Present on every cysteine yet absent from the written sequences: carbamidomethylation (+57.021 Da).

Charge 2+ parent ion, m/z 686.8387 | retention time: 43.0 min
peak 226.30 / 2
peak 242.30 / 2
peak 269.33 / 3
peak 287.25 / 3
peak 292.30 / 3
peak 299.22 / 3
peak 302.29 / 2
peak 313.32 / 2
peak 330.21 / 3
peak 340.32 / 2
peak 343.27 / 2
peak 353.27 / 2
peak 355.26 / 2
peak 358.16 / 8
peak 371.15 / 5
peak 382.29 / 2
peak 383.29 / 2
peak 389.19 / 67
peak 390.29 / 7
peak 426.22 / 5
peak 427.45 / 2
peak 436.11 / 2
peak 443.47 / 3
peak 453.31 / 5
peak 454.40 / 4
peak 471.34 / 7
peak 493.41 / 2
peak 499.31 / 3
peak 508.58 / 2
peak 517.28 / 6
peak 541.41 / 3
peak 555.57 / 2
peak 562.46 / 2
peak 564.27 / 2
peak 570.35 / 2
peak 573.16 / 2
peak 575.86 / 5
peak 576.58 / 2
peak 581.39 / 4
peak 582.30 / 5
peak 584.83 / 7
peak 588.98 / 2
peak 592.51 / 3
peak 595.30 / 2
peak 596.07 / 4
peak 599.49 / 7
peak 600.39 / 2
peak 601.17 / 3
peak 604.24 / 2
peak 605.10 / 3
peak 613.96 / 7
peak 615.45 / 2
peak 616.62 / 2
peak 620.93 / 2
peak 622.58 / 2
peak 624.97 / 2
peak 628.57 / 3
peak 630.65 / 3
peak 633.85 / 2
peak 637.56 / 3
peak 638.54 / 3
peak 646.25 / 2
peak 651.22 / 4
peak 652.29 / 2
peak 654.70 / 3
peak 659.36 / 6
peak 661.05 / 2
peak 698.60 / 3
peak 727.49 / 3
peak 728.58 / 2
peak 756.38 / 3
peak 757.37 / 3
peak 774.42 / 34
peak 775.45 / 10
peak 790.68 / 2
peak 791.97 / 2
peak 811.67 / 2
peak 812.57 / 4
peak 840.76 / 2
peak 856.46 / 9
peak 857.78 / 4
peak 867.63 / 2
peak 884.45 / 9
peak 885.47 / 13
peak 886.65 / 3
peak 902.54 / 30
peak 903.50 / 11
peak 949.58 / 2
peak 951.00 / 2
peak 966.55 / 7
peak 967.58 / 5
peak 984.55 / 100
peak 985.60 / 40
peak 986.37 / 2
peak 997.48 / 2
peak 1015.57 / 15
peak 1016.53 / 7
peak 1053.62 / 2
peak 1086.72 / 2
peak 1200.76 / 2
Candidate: ATNALQKEQPSGE [99%]
Modified residues: none
Mass error: -0.1 ppm
Backbone bonds with an ion: 8 of 12
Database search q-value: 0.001
Protein: Cytochrome c oxidase polypeptide 5, mitochondrial (cox5, O74988)
Position in protein: 28-40
Observed mass: 1371.663 Da
Peptide ends: one end was not made by the enzyme
Order taken from the database: A1-N3, S11-E13
Annotation:
b9	984.55
y4	389.19
b9 iso1	985.60
y7	774.42
y8	902.54
y9	1015.57
y8-NH3	885.47
y8 iso1	903.50
y7 iso1	775.45
b8	856.46
y8-H2O	884.45
b4	358.16
b5	471.34
b6	599.49
y4 iso1	390.29
b9-H2O	966.55
y9 iso1	1016.53
y5	517.28
b5-H2O	453.31
b6-NH3	582.30
b6-H2O	581.39
b3	287.25
a4	330.21
y8-NH3 iso1	886.65
b7	727.49
y3	292.30
y7-NH3	757.37
y7-H2O	756.38
y9-H2O	997.48
b6 iso1	600.39

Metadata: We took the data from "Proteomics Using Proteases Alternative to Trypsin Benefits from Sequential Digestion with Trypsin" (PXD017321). Sample origin: Schizosaccharomyces pombe OY26. The study compares proteases alternative to trypsin (elastase, AspN, GluC, chymotrypsin, proteinase K), alone or in sequential digestion with trypsin, for protein identification and sequence coverage in fission yeast whole cell lysates. The runs deposited here are replicate digests of one lysate with AspN or GluC. Recorded for this sample: strain: oy26; material: whole cell lysate; extract: in-gel digest with GluC. The digest was prepared with Glu-C. Acquisition details: instrument LTQ Orbitrap Elite, fragmentation CID. MS2 resolution: low (0.5 m/z tolerance).